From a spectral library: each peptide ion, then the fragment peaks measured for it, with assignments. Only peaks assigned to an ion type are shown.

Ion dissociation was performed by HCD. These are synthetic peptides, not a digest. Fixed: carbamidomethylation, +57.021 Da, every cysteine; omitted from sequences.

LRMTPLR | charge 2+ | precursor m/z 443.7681
112.087(8) [R-NH3 immonium]
157.109(2) [y1-H2O]
158.093(18) [y1-NH3]
175.119(100) [y1]
183.150(6) [int(PL-CO)]
211.144(9) [int(PL)]
233.096(2) [int(MT)]
242.638(2) [b4-H2O 2+]
251.644(5) [b4 2+]
253.166(56) [b2-NH3]
270.193(16) [b2]
288.204(2) [y2]
291.165(7) [b5-H2O 2+]
300.171(13) [b5 2+]
312.192(3) [int(TPL)]
368.230(17) [y3-NH3]
373.238(2) [a3]
378.713(19) [y6-NH3 2+]
384.206(5) [b3-NH3]
385.256(24) [y3]
387.227(12) [y6 2+]
401.232(5) [b3]
434.763(10) [parent-H2O 2+]
435.256(30) [parent-NH3 2+]
474.287(6) [a4]
484.272(4) [b4-H2O]
485.258(4) [b4-NH3]
486.305(25) [y4]
502.281(51) [b4]
582.311(2) [b5-NH3]
599.336(9) [b5]
617.344(91) [y5]
684.425(61) [a6]
695.398(2) [b6-NH3]
712.418(51) [b6]
756.419(29) [y6-NH3]
Conf.: secure, 99%